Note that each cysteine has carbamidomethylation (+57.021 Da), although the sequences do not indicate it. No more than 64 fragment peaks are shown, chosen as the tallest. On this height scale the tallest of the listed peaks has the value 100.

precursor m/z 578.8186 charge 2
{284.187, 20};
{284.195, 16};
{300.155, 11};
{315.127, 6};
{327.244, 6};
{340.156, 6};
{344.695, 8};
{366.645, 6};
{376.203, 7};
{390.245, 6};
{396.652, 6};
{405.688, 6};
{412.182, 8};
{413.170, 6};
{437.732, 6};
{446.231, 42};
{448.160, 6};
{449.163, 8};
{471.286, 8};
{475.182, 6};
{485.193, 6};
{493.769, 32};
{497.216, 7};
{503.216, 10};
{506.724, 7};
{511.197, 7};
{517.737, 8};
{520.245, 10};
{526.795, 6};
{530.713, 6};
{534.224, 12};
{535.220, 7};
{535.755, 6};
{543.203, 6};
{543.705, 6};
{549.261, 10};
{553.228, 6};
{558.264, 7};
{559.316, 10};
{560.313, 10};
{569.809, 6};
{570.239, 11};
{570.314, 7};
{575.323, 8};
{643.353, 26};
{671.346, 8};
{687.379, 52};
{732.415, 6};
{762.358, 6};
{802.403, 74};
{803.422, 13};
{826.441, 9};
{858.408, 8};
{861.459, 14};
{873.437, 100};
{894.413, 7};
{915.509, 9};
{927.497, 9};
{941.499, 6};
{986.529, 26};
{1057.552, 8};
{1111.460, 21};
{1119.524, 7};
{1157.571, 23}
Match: VAIADQIAAER (prob. 0.99)
Modifications: none
Chemical formula: C49H85N15O17
Matched intensity: 46%
Bonds covered: 7 of 10
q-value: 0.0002
Source protein: Threo-3-hydroxyaspartate ammonia-lyase (CCNA_03203, A0A0H3CCI7)
Protein positions: 129-139
Protein's organism: Caulobacter vibrioides
Precursor neutral mass: 1155.623 Da
Residues the ladder does not order: A8-R11
Identified fragments: 873.44 is y8, 802.40 is y7, 687.38 is y6, 446.23 is y4, 493.77 is y9++, 986.53 is y9, 284.20 is b3, 300.16 is internal IAD, 559.32 is y5, 1057.55 is y10, 570.31 is precursor-NH3++, 569.81 is precursor-H2O++, 315.13 is internal ADQ

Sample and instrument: The sample was prepared from Caulobacter vibrioides NA1000. The sample: strain: NA1000; medium: PYE. Digestion enzyme: trypsin. Acquisition was done on timsTOF Pro.